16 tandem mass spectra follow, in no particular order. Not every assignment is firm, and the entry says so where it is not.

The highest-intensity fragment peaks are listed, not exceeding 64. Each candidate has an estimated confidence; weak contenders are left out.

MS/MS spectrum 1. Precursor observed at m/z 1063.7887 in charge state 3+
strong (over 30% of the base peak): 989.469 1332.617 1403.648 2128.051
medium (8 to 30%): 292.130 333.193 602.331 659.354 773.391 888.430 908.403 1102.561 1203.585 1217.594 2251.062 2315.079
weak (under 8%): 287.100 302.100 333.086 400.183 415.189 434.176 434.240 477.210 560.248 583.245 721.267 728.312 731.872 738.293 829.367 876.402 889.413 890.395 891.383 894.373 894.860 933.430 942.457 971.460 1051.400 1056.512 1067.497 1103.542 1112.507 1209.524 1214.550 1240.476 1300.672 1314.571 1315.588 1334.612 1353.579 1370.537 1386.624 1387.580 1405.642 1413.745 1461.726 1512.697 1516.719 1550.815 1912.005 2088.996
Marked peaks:
mz,ion
333.193,y2 +WK
434.240,y3 +T
602.331,y5 +PA
659.354,y6 +G
773.391,y7 +N
888.430,y8 +D
989.469,y9 +T
1102.561,y10 +I
1217.594,y11 +D
1332.617,y12 +D
1403.648,y13 +A
1516.719,y14 +L
292.130,b2 +YQ
477.210,b4 +GQ
738.293,b6 +TC(+57.02)
908.403,b8 +GL
1240.476,b11 +C(+57.02)GD
971.460,y9-H2O
1315.588,y12-NH3
1386.624,y13-NH3
560.248,b5-H2O
721.267,b6-NH3
890.395,b8-H2O
891.383,b8-NH3
1051.400,b9-NH3
1370.537,b12-NH3
287.100,int N(+0.98)GN
302.100,int ADD
333.086,int C(+57.02)GD
400.183,int N(+0.98)GNL
Suggested sequence: YQGQTC(+57.02)GLC(+57.02)GDFN(+0.98)GNLADDITDNGPATWK (leaning); else YQGQTC(+57.02)GLC(+57.02)GDFNGN(+0.98)LADDITDNGPATWK (doubtful)

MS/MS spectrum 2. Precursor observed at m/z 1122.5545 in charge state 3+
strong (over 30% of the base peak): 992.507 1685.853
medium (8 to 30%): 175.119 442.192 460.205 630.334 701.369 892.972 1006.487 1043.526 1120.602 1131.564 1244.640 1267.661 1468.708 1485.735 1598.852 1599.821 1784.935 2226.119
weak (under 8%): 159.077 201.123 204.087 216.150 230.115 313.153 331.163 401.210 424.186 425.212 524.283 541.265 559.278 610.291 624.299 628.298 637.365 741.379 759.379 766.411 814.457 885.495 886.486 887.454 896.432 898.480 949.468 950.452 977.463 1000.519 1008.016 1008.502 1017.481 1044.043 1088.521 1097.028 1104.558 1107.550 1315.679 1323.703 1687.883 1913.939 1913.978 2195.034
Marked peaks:
mz,ion
175.119,y1 +R
630.334,y6
701.369,y7 +A
814.457,y8 +I
885.495,y9 +A
1000.519,y10 +D
1131.564,y11 +M
1244.640,y12 +I
1315.679,y13 +A
898.480,b8
1323.703,b12
896.432,y17-NH3++
1017.481,b18-NH3++
Suggested sequence: ATIIHAQYNTPISM(+15.99)YSQDAIMDAIAGQAQAR (fairly confident)

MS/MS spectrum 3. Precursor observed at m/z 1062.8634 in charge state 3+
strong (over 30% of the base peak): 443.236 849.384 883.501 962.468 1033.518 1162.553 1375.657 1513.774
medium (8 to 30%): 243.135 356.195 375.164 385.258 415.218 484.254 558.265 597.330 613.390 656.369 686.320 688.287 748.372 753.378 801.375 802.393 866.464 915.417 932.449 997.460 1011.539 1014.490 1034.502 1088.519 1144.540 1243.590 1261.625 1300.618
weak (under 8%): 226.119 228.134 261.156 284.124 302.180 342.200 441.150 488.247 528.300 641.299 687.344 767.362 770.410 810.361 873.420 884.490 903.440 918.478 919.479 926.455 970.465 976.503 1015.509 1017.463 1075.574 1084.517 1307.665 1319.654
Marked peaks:
mz,ion
443.236,y5
558.265,y6 +D
686.320,y7 +Q
849.384,y8 +Y
962.468,y9 +I
1033.518,y10 +A
1162.553,y11 +E
1261.625,y12 +V
1375.657,y13 +N
1088.519,y20++
415.218,b4
528.300,b5 +L
656.369,b6 +Q
770.410,b7 +N
883.501,b8 +L
1011.539,b9 +Q
1015.509,y10-H2O
1144.540,y11-H2O
1243.590,y12-H2O
284.124,b3-H2O
753.378,b7-NH3
866.464,b8-NH3
1307.665,b12-NH3
226.119,int QP
228.134,int NL
356.195,int LQN
375.164,int PYN
484.254,int QNLQ
488.247,int PYNI
Suggested sequence: N(+0.98)SVILQNLQPDTPYNINVEAIYQDGPGGR (fairly confident)
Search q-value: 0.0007

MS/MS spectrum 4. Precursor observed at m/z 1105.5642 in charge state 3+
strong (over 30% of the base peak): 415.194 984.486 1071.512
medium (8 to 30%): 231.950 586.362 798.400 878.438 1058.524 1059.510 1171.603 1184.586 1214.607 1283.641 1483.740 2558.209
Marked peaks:
mz,ion
798.400,y7
984.486,y8 +W
1071.512,y9 +S
1184.586,y10 +L
1283.641,y11 +V
1483.740,y13 +AE
Suggested sequence: NVNFFTKPPVGTWDQVAEVLSWQFSSTTK with an M+1 precursor (tentative); else N(+0.98)VNFFTKPPVGTWDQVAEVLSWQFSSTTK (doubtful)
The 1 Da shift has two readings: isotope or deamidation.

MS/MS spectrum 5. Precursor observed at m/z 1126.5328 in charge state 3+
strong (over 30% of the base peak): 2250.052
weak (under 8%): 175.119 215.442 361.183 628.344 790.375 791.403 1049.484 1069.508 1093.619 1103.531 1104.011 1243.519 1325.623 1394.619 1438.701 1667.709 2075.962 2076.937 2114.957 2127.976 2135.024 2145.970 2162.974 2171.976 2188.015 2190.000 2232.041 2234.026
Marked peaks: no assignments
Suggested sequence: not identified

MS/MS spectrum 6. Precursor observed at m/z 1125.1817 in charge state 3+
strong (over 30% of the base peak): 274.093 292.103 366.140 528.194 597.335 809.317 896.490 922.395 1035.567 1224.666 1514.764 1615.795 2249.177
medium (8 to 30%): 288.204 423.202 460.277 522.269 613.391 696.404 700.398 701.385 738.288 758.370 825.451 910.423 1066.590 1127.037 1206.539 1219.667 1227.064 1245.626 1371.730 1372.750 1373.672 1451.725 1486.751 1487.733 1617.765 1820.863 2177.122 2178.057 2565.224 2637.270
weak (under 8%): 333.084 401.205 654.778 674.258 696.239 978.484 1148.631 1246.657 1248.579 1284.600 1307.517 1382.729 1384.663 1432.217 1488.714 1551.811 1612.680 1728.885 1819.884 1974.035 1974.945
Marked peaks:
mz,ion
460.277,y4
597.335,y5 +H
696.404,y6 +V
825.451,y7 +E
896.490,y8 +A
1066.590,y10 +GI
1224.666,y12 +TG
1371.730,y13 +F
1486.751,y14 +D
1615.795,y15 +E
1819.884,y17 +GF
2637.270,y26
401.205,int EALS
Suggested sequence: LNGC(+57.02)YEALSGGTTTEGFEDFTGGIAEVHELAK (fairly confident)
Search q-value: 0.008

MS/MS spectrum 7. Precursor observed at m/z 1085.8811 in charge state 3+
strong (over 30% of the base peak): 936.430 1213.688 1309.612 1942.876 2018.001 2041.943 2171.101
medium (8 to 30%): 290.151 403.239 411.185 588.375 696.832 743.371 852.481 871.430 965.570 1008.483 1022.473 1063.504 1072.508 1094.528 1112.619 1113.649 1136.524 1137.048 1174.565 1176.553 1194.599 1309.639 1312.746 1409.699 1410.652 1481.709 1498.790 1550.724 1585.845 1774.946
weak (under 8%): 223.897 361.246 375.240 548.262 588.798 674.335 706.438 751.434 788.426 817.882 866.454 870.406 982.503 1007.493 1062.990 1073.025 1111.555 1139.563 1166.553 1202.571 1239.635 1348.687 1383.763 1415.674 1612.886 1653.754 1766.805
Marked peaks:
mz,ion
361.246,y3 +TLK
588.375,y5 +VQ
751.434,y6 +Y
852.481,y7 +T
965.570,y8 +I
1112.619,y9 +F
1213.688,y10 +T
1312.746,y11 +V
1383.763,y12 +A
1498.790,y13 +D
1585.845,y14 +S
743.371,b6
871.430,b7 +Q
1008.483,b8 +H
548.262,b9++ +S
1194.599,b10 +V
1309.612,b11 +D
1410.652,b12 +T
1481.709,b13 +A
936.430,b17++
1942.876,b18 +A
2041.943,b19 +V
1176.553,b10-H2O
588.798,b10-H2O++
696.832,b12-H2O++
1550.724,b14-H2O
870.406,b16-NH3++
1062.990,b20-H2O++
1063.504,b20-NH3++
1136.524,b21-H2O++
Suggested sequence: SRQELEQHSVDTASTSDAVTFITYVQTLK with an M+1 precursor (confident)
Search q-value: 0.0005

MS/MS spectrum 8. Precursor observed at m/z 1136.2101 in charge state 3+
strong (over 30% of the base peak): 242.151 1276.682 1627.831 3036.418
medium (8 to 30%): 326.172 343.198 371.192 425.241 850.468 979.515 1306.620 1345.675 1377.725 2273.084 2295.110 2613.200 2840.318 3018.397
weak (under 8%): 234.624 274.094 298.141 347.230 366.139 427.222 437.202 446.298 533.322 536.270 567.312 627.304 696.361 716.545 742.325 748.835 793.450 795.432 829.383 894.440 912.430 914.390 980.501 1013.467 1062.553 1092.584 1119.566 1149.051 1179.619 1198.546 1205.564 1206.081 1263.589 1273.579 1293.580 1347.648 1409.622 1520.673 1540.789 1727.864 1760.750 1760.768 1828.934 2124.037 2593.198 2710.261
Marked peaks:
mz,ion
347.230,y3 +SIK
446.298,y4 +V
533.322,y5 +S
793.450,y7 +PY
850.468,y8 +G
979.515,y9 +E
1092.584,y10 +I
1179.619,y11 +S
1276.682,y12 +P
1377.725,y13 +T
1540.789,y14 +Y
1627.831,y15 +S
1119.566,y21++
2295.110,y22 +G
1205.564,y23++ +N(+0.98)
1306.620,y25++ +SD
2840.318,y27 +EV
3036.418,y29 +PV
242.151,b3 +GLA
371.192,b4 +E
567.312,b6 +PV
696.361,b7 +E
795.432,b8 +V
1347.648,y26-NH3++
3018.397,y29-H2O
343.198,a4
298.141,int AEP
326.172,int EPV
425.241,int PVEV
427.222,int PSIE
437.202,int YSVS
627.304,int PVEVSD
Suggested sequence: GLAEPVEVSDN(+0.98)GDGTHTVSYTPSIEGPYSVSIK (fairly confident)

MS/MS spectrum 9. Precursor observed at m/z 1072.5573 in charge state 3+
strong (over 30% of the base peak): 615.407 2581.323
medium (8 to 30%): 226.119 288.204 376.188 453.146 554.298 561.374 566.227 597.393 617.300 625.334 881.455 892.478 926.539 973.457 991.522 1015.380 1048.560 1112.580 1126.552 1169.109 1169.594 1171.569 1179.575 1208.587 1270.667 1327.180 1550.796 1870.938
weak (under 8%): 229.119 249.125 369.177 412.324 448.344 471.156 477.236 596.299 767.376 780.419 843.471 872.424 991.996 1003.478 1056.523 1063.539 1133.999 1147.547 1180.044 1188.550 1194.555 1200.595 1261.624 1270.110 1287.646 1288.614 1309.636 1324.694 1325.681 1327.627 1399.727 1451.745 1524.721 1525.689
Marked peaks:
mz,ion
554.298,y4
625.334,y5 +A
1324.694,y11
1870.938,y16
1169.109,y20++
2581.323,y22 +PF
1550.796,y27++
229.119,b2 +DI
376.188,b3 +F
477.236,b4 +T
617.300,b6-H2O
1200.595,b11-NH3
1287.646,b23-NH3++
Suggested sequence: DIFTSAPFPQIQPSHPQPDVFLQAPFYK (fairly confident)

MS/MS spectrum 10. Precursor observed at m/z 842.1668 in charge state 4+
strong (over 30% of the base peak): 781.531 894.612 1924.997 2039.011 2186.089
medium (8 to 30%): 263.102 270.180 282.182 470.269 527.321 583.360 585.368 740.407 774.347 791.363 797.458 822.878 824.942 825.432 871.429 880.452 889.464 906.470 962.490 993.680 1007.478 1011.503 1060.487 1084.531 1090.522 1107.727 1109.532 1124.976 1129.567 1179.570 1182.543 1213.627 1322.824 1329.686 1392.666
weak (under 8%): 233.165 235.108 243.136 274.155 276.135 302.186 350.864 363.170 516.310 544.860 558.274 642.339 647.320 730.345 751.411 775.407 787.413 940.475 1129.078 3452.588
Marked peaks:
mz,ion
470.269,y4
583.360,y5 +I
797.458,y7 +DV
1213.627,y11
824.942,y15++
962.490,y17++ +FQ
2039.011,y18 +D
2186.089,y19 +F
1129.078,y20++ +A
1084.531,y29+++
527.321,b5
1007.478,b9
1179.570,b11 +TA
880.452,y16-NH3++
1011.503,y18-NH3++
282.182,b3-H2O
1090.522,b10-H2O
235.108,int FD-CO
263.102,int FD
276.135,int FQ
Suggested sequence: ISVVQYSDDTAFDFQLNAHSTLDDVISHVK with an M+1 precursor (leaning); else ISVVQYSDDTAFDFQLN(+0.98)AHSTLDDVISHVK (doubtful); else ISVVQYSDDTAFDFQ(+0.98)LNAHSTLDDVISHVK (doubtful)
The 1 Da shift has two readings: isotope or deamidation.

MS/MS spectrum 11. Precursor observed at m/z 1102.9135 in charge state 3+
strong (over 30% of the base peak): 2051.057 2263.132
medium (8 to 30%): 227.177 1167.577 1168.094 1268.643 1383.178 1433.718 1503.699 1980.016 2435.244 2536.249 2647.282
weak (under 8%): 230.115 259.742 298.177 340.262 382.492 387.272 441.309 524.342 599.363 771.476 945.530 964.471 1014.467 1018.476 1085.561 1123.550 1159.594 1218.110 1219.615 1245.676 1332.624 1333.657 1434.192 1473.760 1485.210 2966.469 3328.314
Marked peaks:
mz,ion
387.272,y3 +VIR
945.530,y8
1245.676,y11 +SNV
1980.016,y17
2051.057,y18 +A
1167.577,y21++ +APD
2435.244,y22 +T
1218.110,y22++
2536.249,y23 +T
1268.643,y23++
1383.178,y25++ +TQ
1433.718,y26++ +T
227.177,b2 +LI
340.262,b3 +L
441.309,b4 +T
771.476,b7 +TTQ
2263.132,b21
2647.282,y24-NH3
524.342,b5-H2O
1123.550,b21-NH3++
230.115,int TQ
Suggested sequence: LILTTTQTTAPDAPTNH(+57.02)EVSNVQETSIVIR (doubtful); else LILTTTQTTAPDAPTNHE(+57.02)VSNVQETSIVIR (doubtful)
The peaks do not settle the modification site.

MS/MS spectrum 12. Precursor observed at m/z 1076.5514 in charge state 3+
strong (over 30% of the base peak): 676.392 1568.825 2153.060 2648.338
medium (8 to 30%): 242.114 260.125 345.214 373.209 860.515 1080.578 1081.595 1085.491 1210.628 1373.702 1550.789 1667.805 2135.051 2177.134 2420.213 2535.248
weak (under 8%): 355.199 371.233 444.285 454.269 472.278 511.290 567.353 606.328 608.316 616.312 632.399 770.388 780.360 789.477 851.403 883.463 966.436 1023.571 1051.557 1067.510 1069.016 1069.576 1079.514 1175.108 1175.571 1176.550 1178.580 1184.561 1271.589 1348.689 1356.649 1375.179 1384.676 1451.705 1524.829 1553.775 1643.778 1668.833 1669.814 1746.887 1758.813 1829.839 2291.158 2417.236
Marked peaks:
mz,ion
1085.491,y9
1184.561,y10 +V
1271.589,y11 +S
1384.676,y12 +I
1643.778,y14 +C(+57.02)V
1758.813,y15 +D
1829.839,y16 +A
371.233,b3 +LKE
472.278,b4 +T
1069.016,y19-NH3++
454.269,b4-H2O
444.285,a4
Suggested sequence: LKETAESALKKPVADC(+57.02)VISVPSYFTDAER with an M+3 precursor (fairly confident)
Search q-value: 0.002

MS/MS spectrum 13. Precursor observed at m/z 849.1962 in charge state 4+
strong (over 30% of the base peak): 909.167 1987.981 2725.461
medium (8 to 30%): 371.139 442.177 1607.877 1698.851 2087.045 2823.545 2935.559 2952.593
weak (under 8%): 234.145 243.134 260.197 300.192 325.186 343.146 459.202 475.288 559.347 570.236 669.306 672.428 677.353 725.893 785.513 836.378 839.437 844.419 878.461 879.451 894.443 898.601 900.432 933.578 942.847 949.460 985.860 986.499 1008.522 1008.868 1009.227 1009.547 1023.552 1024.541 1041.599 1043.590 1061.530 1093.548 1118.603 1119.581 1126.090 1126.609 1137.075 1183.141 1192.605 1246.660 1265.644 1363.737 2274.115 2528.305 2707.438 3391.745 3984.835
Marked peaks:
mz,ion
234.145,y2 +SK
475.288,y4 +IQ
677.353,y6 +SD
1024.541,y9 +SFL
1607.877,y15
2725.461,y25
909.167,y25+++
2952.593,y27 +QV
371.139,b3 +C(+57.02)N(-17.03)L
442.177,b4 +A
570.236,b5 +Q
669.306,b6 +V
2707.438,y25-H2O
2935.559,y27-NH3
343.146,a3
325.186,int QVP
Suggested sequence: C(+57.02)N(-17.03)LAQVPVHAVITREDARSAVVSFLSDIQSK (doubtful)

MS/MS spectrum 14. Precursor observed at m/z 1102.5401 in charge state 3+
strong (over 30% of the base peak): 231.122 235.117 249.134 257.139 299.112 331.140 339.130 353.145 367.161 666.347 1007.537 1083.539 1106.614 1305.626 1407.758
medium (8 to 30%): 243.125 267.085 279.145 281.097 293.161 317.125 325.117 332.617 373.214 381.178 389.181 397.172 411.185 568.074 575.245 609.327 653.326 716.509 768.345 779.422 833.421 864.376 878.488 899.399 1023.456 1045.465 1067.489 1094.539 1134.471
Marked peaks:
mz,ion
609.327,y5
666.347,y6 +G
779.422,y7 +L
878.488,y8 +V
1007.537,y9 +E
1106.614,y10 +V
1407.758,y13 +STL
1023.456,b11
1134.471,b12-NH3
Suggested sequence: MFQSTAGSGGVQEDALM(+15.99)AVSTLVEVLGSDFLK with an M+2 precursor (leaning); else MFQSTAGSGGVQ(+0.98)EDALM(+15.99)AVSTLVEVLGSDFLK with an M+1 precursor (doubtful)
The 1 Da shift has two readings: isotope or deamidation.

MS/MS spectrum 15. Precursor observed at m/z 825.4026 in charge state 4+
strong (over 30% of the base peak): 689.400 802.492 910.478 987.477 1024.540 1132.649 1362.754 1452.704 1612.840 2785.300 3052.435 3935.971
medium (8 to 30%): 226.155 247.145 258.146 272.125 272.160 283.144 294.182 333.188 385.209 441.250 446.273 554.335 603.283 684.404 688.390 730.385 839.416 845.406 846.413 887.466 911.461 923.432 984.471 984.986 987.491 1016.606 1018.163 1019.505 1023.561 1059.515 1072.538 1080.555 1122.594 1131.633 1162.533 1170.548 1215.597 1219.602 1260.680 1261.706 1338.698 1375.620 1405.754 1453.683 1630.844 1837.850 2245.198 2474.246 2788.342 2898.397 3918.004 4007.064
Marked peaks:
mz,ion
294.182,y2 +FK
441.250,y3 +F
554.335,y4 +I
1080.555,y9
1452.704,y12 +PDC(+57.02)
839.416,y14++ +PK
1837.850,y15 +C(+57.02)
2785.300,y24
2898.397,y25 +I
3052.435,y27 +PG
1018.163,y27+++
247.145,b2 +VF
1215.597,b12-H2O
Suggested sequence: VFPGIPDHLDAAVEC(+57.02)PKPDC(+57.02)PNDTVIFFK (fairly confident)

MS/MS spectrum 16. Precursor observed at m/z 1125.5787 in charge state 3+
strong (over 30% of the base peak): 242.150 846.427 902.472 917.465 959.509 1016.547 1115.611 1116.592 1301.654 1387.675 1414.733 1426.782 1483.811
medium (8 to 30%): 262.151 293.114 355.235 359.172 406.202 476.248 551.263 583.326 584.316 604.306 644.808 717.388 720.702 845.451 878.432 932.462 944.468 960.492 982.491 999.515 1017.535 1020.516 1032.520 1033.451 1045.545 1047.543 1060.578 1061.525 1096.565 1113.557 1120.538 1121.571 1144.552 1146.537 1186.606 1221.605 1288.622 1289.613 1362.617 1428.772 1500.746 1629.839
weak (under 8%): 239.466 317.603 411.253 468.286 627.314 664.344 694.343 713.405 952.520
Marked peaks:
mz,ion
476.248,y4
604.306,y5 +Q
717.388,y6 +I
846.427,y7 +E
917.465,y8 +A
1016.547,y9 +V
1115.611,y10 +V
1426.782,y13 +PTL
1483.811,y14 +G
242.150,b2 +LQ
355.235,b3 +L
713.405,b6 +PFN
944.468,b8 +C(+57.02)A
1288.622,b12
1387.675,b13 +V
1500.746,b14 +L
999.515,y9-NH3
293.114,int YE
359.172,int PFN
Suggested sequence: LQLPFNC(+57.02)ATGEGVLYEVGPTLVVAEIQNQSK (leaning)

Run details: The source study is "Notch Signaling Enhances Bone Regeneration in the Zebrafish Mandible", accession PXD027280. Origin (species): Danio rerio. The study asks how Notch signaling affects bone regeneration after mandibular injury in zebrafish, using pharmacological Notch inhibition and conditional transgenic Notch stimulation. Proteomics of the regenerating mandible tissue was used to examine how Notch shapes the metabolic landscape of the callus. The peptides come from proteins digested with trypsin. The mass spectrometer used for acquisition was Q Exactive HF. Note that fragments of known charge are reported as if singly charged.